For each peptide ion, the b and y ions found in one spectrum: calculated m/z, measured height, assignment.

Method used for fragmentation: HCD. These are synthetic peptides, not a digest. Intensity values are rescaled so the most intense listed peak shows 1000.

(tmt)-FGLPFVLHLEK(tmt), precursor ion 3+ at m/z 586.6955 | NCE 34
376.276 270 [y1]
377.239 30 [b1]
378.234 1000 [y4^2+]
434.260 30 [b2]
434.776 230 [y5^2+]
484.311 40 [y6^2+]
505.318 820 [y2]
547.344 380 [b3]
557.845 10 [y7^2+]
570.842 470 [b8^2+]
606.371 60 [y8^2+]
618.402 940 [y3]
627.384 160 [b9^2+]
644.397 10 [b4]
691.424 20 [y10^2+]
691.905 90 [b10^2+]
755.461 370 [y4]
791.465 360 [b5]
868.545 100 [y5]
890.534 330 [b6]
967.614 10 [y6]
1003.618 350 [b7]

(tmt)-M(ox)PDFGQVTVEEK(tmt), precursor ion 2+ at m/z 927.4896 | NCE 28
376.276 340 [y1]
377.206 1000 [b1]
505.318 300 [y2]
589.285 390 [b3]
633.351 20 [y9^2+]
634.361 250 [y3]
733.429 120 [y4]
736.354 80 [b4]
739.390 260 [y11^2+]
793.375 30 [b5]
834.477 250 [y5]
921.434 70 [b6]
933.545 120 [y6]
1020.502 50 [b7]
1061.604 30 [y7]
1118.625 120 [y8]
1121.550 30 [b8]
1220.618 20 [b9]
1265.694 250 [y9]
1349.661 20 [b10]
1477.774 270 [y11]

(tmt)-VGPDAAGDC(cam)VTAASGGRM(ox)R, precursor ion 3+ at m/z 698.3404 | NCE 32
175.119 200 [y1]
296.653 30 [y5^2+]
322.154 40 [y2]
329.239 620 [b1]
340.169 40 [y6^2+]
375.687 40 [y7^2+]
386.260 220 [b2]
411.206 30 [y8^2+]
461.730 90 [y9^2+]
511.264 70 [y10^2+]
591.279 1000 [y11^2+]
598.340 860 [b4]
648.793 30 [y12^2+]
669.377 350 [b5]
679.330 100 [y6]
712.822 70 [y14^2+]
740.414 340 [b6]
748.341 900 [y15^2+]
750.368 60 [y7]
805.854 20 [y16^2+]
821.405 50 [y8]
854.380 140 [y17^2+]
882.891 400 [y18^2+]
886.433 90 [b17^2+]
912.462 550 [b8]
922.452 50 [y9]
959.951 90 [b18^2+]
1072.493 150 [b9]
1171.562 60 [b10]

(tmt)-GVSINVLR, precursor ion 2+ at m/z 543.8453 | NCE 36
175.119 1000 [y1]
287.192 143 [b1]
288.203 57 [y2]
386.260 171 [b2]
387.271 57 [y3]
473.292 314 [b3]
501.314 57 [y4]
586.376 343 [b4]
614.398 29 [y5]
700.419 1000 [b5]
701.430 314 [y6]
799.488 543 [b6]
800.499 171 [y7]
912.572 200 [b7]

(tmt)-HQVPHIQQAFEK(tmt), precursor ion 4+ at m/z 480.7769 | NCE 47
184.118 40 [b1^2+]
248.147 260 [b2^2+]
276.827 10 [b5^3+]
297.682 320 [b3^2+]
346.208 120 [b4^2+]
357.208 20 [b7^3+]
367.229 400 [b1]
376.276 620 [y1]
414.738 830 [b5^2+]
471.280 90 [b6^2+]
495.288 670 [b2]
505.318 520 [y2]
535.309 110 [b7^2+]
594.356 1000 [b3]
599.338 20 [b8^2+]
652.387 120 [y3]
691.409 30 [b4]
723.424 10 [y4]
828.468 90 [b5]

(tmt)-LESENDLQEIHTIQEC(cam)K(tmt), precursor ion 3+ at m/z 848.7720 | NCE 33
343.254 222 [b1]
376.276 556 [y1]
472.297 222 [b2]
536.306 333 [y2]
572.803 444 [y7^2+]
629.345 111 [y8^2+]
665.349 444 [y3]
688.371 111 [b4]
769.388 667 [b11^2+]
793.408 778 [y4]
802.414 111 [b5]
819.912 333 [b12^2+]
906.492 667 [y5]
917.441 1000 [b6]
1007.539 778 [y6]
1030.525 556 [b7]
1144.598 444 [y7]
1158.584 333 [b8]
1287.627 667 [b9]
1400.711 444 [b10]
1537.770 111 [b11]

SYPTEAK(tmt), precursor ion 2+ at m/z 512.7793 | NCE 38
251.103 80 [b2]
339.205 80 [y4^2+]
376.276 570 [y1]
387.732 580 [y5^2+]
447.313 1000 [y2]
576.355 1000 [y3]
677.403 1000 [y4]
774.456 450 [y5]

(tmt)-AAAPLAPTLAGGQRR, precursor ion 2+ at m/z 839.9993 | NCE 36
175.119 830 [y1]
301.207 420 [b1]
331.220 40 [y2]
372.244 800 [b2]
443.282 1000 [b3]
478.275 20 [y9^2+]
513.794 20 [y10^2+]
540.334 70 [b4]
618.862 150 [y12^2+]
644.359 30 [y6]
653.418 240 [b5]
654.381 80 [y13^2+]
689.899 30 [y14^2+]
724.456 350 [b6]
752.943 280 [b14^2+]
757.443 20 [y7]
922.556 20 [b8]
955.543 160 [y9]
1026.580 50 [y10]
1035.640 50 [b9]
1106.677 30 [b10]
1163.699 20 [b11]
1220.720 40 [b12]
1236.717 200 [y12]
1307.754 30 [y13]
1348.779 30 [b13]
1378.791 30 [y14]
1504.880 100 [b14]

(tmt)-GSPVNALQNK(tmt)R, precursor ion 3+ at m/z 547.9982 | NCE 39
175.119 1000 [y1]
266.692 111 [y2^2+]
287.192 222 [b1]
374.224 1000 [b2]
536.825 111 [y7^2+]
570.345 778 [b4]
634.885 889 [y9^2+]
678.401 333 [y10^2+]
684.388 778 [b5]
734.438 778 [b10^2+]
755.425 667 [b6]
774.478 111 [y4]
868.509 222 [b7]
887.562 111 [y5]
1072.642 111 [y7]

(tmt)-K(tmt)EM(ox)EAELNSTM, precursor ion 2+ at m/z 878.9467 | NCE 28
150.058 50 [y1]
251.106 140 [y2]
338.138 40 [y3]
452.181 50 [y4]
532.297 90 [b5^2+]
587.428 80 [b1]
596.818 600 [b6^2+]
653.360 590 [b7^2+]
694.308 10 [y6]
710.381 1000 [b8^2+]
716.471 80 [b2]
753.897 780 [b9^2+]
804.421 630 [b10^2+]
863.506 30 [b3]
992.549 50 [b4]
1063.586 60 [b5]
1192.628 120 [b6]
1305.712 80 [b7]
1419.755 30 [b8]

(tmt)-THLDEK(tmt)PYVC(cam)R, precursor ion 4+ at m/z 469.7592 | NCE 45
175.119 410 [y1]
234.642 180 [b2^2+]
291.184 30 [b3^2+]
331.218 790 [b1]
335.150 120 [y2]
347.671 10 [y5^2+]
348.698 420 [b4^2+]
394.901 30 [b6^3+]
413.219 30 [b5^2+]
434.218 180 [y3]
468.277 1000 [b2]
526.300 60 [y6^2+]
581.361 40 [b3]
590.821 70 [y7^2+]
591.848 30 [b6^2+]
597.281 250 [y4]
648.334 60 [y8^2+]
694.334 440 [y5]
696.388 130 [b4]
704.876 20 [y9^2+]
825.430 30 [b5]

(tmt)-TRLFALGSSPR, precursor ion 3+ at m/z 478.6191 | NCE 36
175.119 400 [y1]
244.163 300 [b2^2+]
272.172 150 [y2]
300.705 50 [b3^2+]
308.674 10 [y6^2+]
331.218 50 [b1]
359.204 70 [y3]
374.239 80 [b4^2+]
409.758 160 [b5^2+]
446.236 170 [y4]
466.300 120 [b6^2+]
487.319 20 [b2]
494.811 220 [b7^2+]
503.257 1000 [y5]
538.327 350 [b8^2+]
552.320 40 [y10^2+]
581.843 400 [b9^2+]
616.341 460 [y6]
687.378 320 [y7]
747.471 40 [b4]
818.509 70 [b5]
834.447 180 [y8]
931.593 20 [b6]
947.531 130 [y9]
988.614 30 [b7]
1075.646 30 [b8]
1162.678 20 [b9]

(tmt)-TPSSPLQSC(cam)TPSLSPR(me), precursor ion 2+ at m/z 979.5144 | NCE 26
189.135 30 [y1]
286.187 60 [y2]
331.218 1000 [b1]
373.219 60 [y3]
515.303 70 [b3]
602.335 290 [b4]
670.388 110 [y6]
678.851 70 [y12^2+]
722.367 30 [y13^2+]
771.436 30 [y7]
812.472 70 [b6]
814.409 380 [y15^2+]
931.467 40 [y8]
940.530 140 [b7]
1018.499 120 [y9]
1027.562 40 [b8]
1146.557 60 [y10]
1187.593 30 [b9]
1288.641 100 [b10]
1356.694 180 [y12]
1443.726 50 [y13]
1585.809 30 [b13]
1627.811 360 [y15]
1672.841 40 [b14]

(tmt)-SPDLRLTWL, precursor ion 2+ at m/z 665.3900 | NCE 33
317.202 240 [b1]
318.181 70 [y2]
399.737 90 [b5^2+]
419.229 10 [y3]
456.279 30 [b6^2+]
506.803 80 [b7^2+]
529.282 1000 [b3]
599.843 120 [b8^2+]
642.366 30 [b4]
688.414 50 [y5]
801.498 750 [y6]
1013.578 130 [y8]